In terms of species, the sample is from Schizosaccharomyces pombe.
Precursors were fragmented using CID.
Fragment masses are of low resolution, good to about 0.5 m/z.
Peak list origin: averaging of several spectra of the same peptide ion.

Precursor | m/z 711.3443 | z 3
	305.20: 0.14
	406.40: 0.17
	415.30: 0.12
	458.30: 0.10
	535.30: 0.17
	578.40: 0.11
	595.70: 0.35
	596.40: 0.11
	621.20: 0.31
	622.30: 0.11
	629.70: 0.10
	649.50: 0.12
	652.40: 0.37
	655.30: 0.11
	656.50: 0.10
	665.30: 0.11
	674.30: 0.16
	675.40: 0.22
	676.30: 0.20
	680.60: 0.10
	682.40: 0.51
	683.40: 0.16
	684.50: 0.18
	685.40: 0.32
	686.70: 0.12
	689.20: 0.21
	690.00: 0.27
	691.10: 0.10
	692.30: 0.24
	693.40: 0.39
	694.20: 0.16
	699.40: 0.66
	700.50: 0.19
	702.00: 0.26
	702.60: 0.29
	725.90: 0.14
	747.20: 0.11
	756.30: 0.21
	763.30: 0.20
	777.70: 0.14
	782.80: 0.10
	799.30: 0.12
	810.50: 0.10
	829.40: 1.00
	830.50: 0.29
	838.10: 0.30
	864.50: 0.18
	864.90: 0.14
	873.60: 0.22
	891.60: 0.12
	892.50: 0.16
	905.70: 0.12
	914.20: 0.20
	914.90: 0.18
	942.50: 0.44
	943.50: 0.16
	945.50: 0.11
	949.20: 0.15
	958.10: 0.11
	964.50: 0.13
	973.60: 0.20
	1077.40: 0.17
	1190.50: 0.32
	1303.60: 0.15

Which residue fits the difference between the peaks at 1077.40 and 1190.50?
A difference of 113.10 is observed; it matches leucine or isoleucine (L/I), residue mass 113.08.

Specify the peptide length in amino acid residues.
Peptide length = 20 residues.

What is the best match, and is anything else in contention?
ADAEAYAAEANLLFFETSAK
ID confidence: 0.99

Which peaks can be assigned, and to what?
y(3): 305.20
y(7)++: 415.30
b(5): 458.30
y(5): 535.30
b(12)++: 595.70
b(6): 621.20
b(6) iso1: 622.30
b(13)++: 652.40
y(6)-NH3: 665.30
b(7)-H2O: 674.30
y(6): 682.40
y(6) iso1: 683.40
y(12)++: 685.40
b(7): 692.30
b(14)++: 725.90
y(14)++: 756.30
b(8): 763.30
b(15)++: 799.30
y(7): 829.40
y(7) iso1: 830.50
y(15)++: 838.10
y(16)++: 873.60
b(9): 892.50
b(17)++: 914.90
y(8): 942.50
y(8) iso1: 943.50
b(18)++: 958.10
y(18)++: 973.60
b(11): 1077.40
b(12): 1190.50
b(13): 1303.60

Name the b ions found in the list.
b5, b6, b7, b8, b9, b11, b12, b13, b14, b15, b17 and b18.

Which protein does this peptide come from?
GTP-binding protein ypt5 (ypt5, P36586), residues 142 to 161.